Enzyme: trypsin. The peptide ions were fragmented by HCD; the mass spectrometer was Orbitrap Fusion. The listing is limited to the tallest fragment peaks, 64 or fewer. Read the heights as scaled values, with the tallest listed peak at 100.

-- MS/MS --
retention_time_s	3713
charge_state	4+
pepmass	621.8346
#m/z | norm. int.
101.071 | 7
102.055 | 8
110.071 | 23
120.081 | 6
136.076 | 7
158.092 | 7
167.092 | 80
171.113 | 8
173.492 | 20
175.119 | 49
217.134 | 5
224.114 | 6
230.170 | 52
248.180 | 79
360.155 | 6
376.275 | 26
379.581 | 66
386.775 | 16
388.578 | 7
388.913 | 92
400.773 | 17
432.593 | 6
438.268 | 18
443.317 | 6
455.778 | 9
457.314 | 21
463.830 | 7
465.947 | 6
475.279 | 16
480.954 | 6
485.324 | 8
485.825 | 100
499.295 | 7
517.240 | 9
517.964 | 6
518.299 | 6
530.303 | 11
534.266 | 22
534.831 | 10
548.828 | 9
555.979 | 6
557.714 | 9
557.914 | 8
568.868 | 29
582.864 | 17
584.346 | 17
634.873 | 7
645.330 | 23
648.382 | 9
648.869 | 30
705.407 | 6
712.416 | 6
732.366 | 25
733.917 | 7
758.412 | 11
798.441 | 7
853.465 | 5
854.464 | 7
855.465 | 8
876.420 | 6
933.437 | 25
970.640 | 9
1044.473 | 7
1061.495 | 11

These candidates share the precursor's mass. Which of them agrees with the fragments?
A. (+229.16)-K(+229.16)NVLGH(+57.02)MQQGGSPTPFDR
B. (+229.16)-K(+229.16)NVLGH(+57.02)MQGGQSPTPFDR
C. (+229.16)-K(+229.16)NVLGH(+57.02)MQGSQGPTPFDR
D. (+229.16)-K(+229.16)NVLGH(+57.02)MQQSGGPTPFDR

Answer: A
b and y ions matched: 18 for A, 15 for B, 14 for C and 16 for D.

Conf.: very likely, 90%
Peak labels: 101.071 imm(Q), 110.071 imm(H), 120.081 imm(F), 158.092 y1-NH3, 171.113 internal LG, 175.119 y1, 230.170 tag ion, 360.155 internal PFD, 388.913 b6³⁺, 400.773 b3²⁺, 432.593 b7³⁺, 457.314 b4²⁺, 475.279 b8³⁺, 485.825 b5²⁺, 517.240 y4-NH3, 517.964 b9³⁺, 518.299 b9³⁺ iso1, 534.266 y4, 555.979 b11³⁺, 582.864 b6²⁺, 648.382 b7²⁺, 712.416 b8²⁺, 732.366 y6, 876.420 y8, 933.437 y9, 970.640 b5, 1044.473 y10-NH3, 1061.495 y10